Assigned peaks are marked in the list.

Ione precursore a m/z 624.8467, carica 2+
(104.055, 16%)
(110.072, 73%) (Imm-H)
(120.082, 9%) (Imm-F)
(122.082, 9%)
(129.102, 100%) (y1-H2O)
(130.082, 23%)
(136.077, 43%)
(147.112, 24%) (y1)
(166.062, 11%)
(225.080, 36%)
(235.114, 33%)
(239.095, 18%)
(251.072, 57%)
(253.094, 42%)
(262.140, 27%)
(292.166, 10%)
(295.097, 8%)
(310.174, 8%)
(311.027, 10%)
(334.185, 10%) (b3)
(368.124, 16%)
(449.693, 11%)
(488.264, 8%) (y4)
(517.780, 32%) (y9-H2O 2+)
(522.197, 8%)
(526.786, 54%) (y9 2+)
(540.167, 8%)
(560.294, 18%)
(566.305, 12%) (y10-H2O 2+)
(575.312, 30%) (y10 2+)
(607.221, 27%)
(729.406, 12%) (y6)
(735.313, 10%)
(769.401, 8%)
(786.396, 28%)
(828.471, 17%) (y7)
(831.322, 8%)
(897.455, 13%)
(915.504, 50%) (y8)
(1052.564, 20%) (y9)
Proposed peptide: VPHSVLQFGHK
Match confidence: 0.99
Lower-ranked matches: nothing close
Modifications: none
Molecular formula: C58H89N17O14
Share of listed intensity explained: 47%
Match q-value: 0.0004
Source protein: KOW domain-containing protein (GSPATT00023145001, A0E3V5)
Residues: 418-428

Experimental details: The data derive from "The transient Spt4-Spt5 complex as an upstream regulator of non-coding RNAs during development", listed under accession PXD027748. In terms of species, the sample is from Paramecium tetraurelia. Conditions of this sample: material: whole-cell extract; time: beginning of sexual cycle (meiosis); medium: WGP medium, then starved; extract: anti-FLAG immunoprecipitate. The proteins had been digested by trypsin. Instrument of acquisition: Q Exactive.